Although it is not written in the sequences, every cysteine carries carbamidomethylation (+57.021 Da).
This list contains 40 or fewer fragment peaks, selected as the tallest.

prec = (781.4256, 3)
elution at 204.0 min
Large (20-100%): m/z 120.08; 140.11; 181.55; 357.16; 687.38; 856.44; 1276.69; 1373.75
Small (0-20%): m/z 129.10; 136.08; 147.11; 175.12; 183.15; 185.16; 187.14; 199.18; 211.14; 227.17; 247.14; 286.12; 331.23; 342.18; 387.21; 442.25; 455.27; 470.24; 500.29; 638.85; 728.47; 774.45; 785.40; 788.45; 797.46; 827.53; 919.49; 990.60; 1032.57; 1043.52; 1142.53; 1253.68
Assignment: ILMAAPGMAIPPFIMNTLEK[Propionyl]K
Confidence: 90%
Next best: none found
Modifications: propionylation on K20; Monoisotopic mass: 2341.2612 Da; Cleavages seen: 11 of 20; From protein: Sideroflexin-1 (SFXN1, Q9H9B4); Residues: 234-254; Taxon: Homo sapiens; Precursor neutral mass: 2341.255 Da; Order taken from the database: M3-A5, P6-M8, P12-F13, N16-E19
Ions assigned: 147.11 is y1+; 331.23 is y2+; 788.45 is y6+; 919.49 is y7+; 1032.57 is y8+; 1276.69 is y10+; 638.85 is y10++; 1373.75 is y11+; 687.38 is y11++; 227.17 is b2+; 500.29 is b5+; 785.40 is b8+; 856.44 is b9+; 129.10 is y1-H2O+; 199.18 is a2+; 183.15 is internal-IP-CO; 211.14 is internal-IP; 286.12 is internal-PGM; 342.18 is internal-PPF; 357.16 is internal-APGM; 387.21 is internal-LMAA; 455.27 is internal-IPPF; 470.24 is internal-PGMAI; 120.08 is immonium F

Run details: The study's record names Escherichia coli and Homo sapiens. Recorded for this sample: strain: A549; material: cells; treatment: no fixation; dose: 1 mM labeling reagent; time: 30 min labeling; medium: Ham's F-12K with 10% FBS. Protease used: trypsin. Instrument = Orbitrap Eclipse; fragmentation = HCD.